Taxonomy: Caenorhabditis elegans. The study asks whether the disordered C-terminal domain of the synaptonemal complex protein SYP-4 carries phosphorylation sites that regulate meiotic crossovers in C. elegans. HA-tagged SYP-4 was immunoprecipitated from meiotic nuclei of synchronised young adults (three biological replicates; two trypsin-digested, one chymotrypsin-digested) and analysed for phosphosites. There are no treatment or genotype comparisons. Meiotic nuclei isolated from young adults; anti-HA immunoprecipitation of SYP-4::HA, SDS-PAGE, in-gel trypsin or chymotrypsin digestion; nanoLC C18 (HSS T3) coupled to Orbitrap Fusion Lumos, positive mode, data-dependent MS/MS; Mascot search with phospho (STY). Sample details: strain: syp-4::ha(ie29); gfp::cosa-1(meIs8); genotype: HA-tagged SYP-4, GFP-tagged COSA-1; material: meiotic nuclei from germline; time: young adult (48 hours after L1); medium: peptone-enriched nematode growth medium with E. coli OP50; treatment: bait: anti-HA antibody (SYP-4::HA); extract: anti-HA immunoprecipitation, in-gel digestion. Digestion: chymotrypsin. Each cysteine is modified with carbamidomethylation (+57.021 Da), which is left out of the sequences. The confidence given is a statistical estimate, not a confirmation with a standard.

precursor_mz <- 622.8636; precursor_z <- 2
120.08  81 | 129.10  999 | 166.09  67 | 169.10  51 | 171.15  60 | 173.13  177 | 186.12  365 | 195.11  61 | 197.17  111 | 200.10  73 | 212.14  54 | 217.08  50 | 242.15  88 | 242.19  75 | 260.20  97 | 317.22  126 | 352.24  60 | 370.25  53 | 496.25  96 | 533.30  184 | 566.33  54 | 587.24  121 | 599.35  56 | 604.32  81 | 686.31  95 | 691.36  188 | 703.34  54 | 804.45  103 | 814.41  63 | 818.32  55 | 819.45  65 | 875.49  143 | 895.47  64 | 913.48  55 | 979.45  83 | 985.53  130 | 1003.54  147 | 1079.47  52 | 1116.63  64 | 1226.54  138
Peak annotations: {"242.19": "b2", "260.20": "y2", "317.22": "y3", "352.24": "b3-H2O", "370.25": "b3", "533.30": "y5", "599.35": "b6", "804.45": "y8", "875.49": "y9", "985.53": "b10", "1003.54": "y10", "1116.63": "y11"}
What it could be: {"KIQAGTISEGKL": "confident"}
Modifications: none
Explained intensity: 26%
Backbone bonds with an ion: 8 of 11
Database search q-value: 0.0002
Precursor neutral mass: 1243.713 Da
Order not shown by the fragments: G5-T6, S8-E9, K11-L12